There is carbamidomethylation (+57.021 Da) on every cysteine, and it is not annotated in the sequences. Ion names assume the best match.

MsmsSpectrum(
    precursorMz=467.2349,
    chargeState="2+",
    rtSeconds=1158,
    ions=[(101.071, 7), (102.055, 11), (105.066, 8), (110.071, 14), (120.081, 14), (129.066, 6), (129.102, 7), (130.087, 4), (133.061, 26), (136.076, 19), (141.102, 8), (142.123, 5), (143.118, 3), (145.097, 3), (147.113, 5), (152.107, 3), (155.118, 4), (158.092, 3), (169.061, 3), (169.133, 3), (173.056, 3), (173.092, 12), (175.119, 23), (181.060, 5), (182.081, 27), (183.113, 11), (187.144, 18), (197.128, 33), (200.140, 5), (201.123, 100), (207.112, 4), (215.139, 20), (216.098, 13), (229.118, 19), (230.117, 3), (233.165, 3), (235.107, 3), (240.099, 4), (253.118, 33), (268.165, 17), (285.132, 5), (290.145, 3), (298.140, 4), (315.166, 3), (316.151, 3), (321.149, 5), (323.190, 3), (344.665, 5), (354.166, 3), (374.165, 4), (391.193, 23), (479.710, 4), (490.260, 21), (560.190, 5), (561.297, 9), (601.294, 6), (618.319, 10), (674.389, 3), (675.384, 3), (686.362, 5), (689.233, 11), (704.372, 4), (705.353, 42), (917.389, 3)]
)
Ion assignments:
175.119,y1
290.145,y2
391.193,y3
490.260,y4
618.319,y5
705.353,y6
229.118,b2
316.151,b3
158.092,y1-NH3
374.165,y3-NH3
601.294,y5-NH3
344.665,y6-NH3²⁺
298.140,b3-H2O
201.123,a2
315.166,int. SQV
101.071,imm. Q
Putative peptide: DLSQVTDR
Confidence: high
Modified residues: none | Elemental formula: C37H64N12O16 | Calculated monoisotopic mass: 932.4563 Da | Bond coverage: 6 of 7 | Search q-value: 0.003 | Neutral mass: 932.455 Da | Stretches of unproven order: D1-L2

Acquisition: Digestion protease: trypsin. Fragmentation by HCD; spectra measured on Q Exactive HF.